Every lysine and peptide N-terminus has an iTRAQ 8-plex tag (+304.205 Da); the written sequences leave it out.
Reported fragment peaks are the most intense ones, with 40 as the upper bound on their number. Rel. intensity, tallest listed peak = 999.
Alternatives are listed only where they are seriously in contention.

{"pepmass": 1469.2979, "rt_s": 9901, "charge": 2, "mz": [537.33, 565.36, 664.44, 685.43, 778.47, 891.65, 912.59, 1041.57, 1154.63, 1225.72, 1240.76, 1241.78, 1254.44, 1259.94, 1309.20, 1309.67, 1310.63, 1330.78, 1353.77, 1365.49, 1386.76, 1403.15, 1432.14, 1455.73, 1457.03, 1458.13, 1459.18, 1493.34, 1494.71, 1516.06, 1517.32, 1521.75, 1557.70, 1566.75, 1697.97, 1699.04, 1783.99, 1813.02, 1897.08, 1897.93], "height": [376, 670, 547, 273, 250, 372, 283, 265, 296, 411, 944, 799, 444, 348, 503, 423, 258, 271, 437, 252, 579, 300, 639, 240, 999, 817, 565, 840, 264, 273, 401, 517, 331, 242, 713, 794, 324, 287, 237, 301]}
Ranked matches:
1. LFVGGLSFDTNEQALEQVFSK 99%
Formula: C120[13C]14H209N31[15N]2O40
Monoisotopic mass: 2936.5745 Da
Bond coverage: 13 of 20
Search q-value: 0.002
Organism: Rattus norvegicus
Residues whose order the peaks leave open: L1-F2, S7-F8, T10-N11, Q17-V18, F19-K21
What each peak is: 537.33 -> a2, 565.36 -> b2, 664.44 -> b3, 685.43 -> y3, 778.47 -> b5, 891.65 -> b6, 912.59 -> y5, 1041.57 -> y6, 1154.63 -> y7, 1225.72 -> y8, 1240.76 -> b9, 1241.78 -> b9 isotope, 1353.77 -> y9, 1455.73 -> b11, 1566.75 -> b12-H2O, 1697.97 -> y12, 1699.04 -> y12 isotope, 1783.99 -> b14, 1813.02 -> y13, 1897.08 -> b15, 1897.93 -> b15 isotope

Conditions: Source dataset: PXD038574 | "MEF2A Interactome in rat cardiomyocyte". organism=Rattus norvegicus. Affinity purification of Flag-tagged MEF2A from primary neonatal rat cardiomyocytes was used to define the MEF2A interactome. The sample: strain: Sprague Dawley; material: primary neonatal cardiomyocytes; treatment: anti-Flag immunoprecipitation; medium: DMEM/F12 with 10% fetal bovine serum; mixed conditions: 3 Flag-MEF2A transfected and 3 non-transfected control IPs. Proteolysis was carried out with trypsin. Fragmentation: CID; instrument: Orbitrap Fusion. Expect fragment mass errors of up to 0.5 m/z.